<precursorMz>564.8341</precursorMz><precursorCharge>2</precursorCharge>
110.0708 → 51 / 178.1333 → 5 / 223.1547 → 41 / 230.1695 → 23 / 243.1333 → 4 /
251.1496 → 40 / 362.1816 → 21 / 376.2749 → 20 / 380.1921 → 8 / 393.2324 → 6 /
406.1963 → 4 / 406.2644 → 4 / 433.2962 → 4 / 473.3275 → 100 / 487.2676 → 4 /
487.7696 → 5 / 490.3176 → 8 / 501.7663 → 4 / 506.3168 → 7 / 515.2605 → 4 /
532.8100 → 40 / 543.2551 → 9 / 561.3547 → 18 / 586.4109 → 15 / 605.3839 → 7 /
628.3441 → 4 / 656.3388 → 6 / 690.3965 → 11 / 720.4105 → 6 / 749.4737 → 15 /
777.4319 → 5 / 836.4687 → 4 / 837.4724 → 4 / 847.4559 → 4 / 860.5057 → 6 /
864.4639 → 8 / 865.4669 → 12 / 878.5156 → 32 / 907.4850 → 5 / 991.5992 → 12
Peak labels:
- 376.2749: y1
- 473.3275: y2
- 586.4109: y3
- 749.4737: y4
- 878.5156: y5
- 991.5992: y6
- 251.1496: b2
- 380.1921: b3
- 543.2551: b4
- 656.3388: b5
- 860.5057: y5-18
- 362.1816: b3-18
- 223.1547: a2
- 515.2605: a4
- 628.3441: a5
- 243.1333: internal LE
- 406.1963: internal LEY
- 110.0708: imm(H)
- 230.1695: tag ion
Best hit: HLEYLPK(tmt) (confidence 99%)
Mass error: -0.5 ppm
Bond coverage: 6 of 6
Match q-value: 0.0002
Protein match: Acyl-coenzyme A oxidase (ACOX3, A0ABI7Z2U2)
Position in protein: 140-146
Taxon: Felis catus
Order taken from the database: none

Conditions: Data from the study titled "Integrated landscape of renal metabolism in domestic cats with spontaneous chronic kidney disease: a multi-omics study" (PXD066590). Sample from Felis catus. The sample: material: kidney cortex. The protein sample was treated with trypsin for digestion. The mass spectrometer used for acquisition was Orbitrap Fusion Lumos.